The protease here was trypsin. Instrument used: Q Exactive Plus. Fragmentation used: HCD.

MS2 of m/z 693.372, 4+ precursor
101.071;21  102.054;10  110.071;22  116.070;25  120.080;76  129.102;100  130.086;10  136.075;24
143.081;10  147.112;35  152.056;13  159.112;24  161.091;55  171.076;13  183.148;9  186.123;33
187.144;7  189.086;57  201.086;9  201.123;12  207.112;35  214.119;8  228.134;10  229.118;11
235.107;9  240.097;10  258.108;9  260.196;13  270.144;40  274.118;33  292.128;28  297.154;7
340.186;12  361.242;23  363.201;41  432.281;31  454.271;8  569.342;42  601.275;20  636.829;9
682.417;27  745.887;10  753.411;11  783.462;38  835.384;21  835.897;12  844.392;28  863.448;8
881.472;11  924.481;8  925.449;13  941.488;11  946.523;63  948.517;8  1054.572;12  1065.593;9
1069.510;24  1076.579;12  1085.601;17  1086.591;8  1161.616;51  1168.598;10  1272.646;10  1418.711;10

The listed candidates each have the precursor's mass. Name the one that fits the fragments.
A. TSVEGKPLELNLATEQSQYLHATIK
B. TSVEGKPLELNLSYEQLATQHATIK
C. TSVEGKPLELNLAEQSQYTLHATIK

Pick C, TSVEGKPLELNLAEQSQYTLHATIK. Matched ions (b and y): 11 for A, 9 for B and 14 for C.

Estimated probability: 0.99
Assignments: y(1) +K (147.112); y(2) +I (260.196); y(3) +T (361.242); y(4) +A (432.281); y(5) +H (569.342); y(6) +L (682.417); y(7) +T (783.462); y(8) +Y (946.523); y(10) +SQ (1161.616); y(12) +EQ (1418.711); b(2) +TS (189.086); b(9) (941.488); b(10) +L (1054.572); b(11) +N (1168.598); y(1)-H2O (129.102); y(1)-NH3 (130.086); y(11)-NH3 (1272.646); y(11)-NH3++ (636.829); y(19)-NH3++ (1076.579); b(2)-H2O (171.076); b(3)-H2O (270.144); b(9)-NH3 (924.481); a(2) (161.091); GK internal (186.123); AE internal (201.086); VE-CO internal (201.123); LN internal (228.134); VE internal (229.118); EQ-H2O internal (240.097); EQ internal (258.108); QY internal (292.128); PLE internal (340.186); imm Q (101.071); imm E (102.054); imm H (110.071); imm Y (136.075)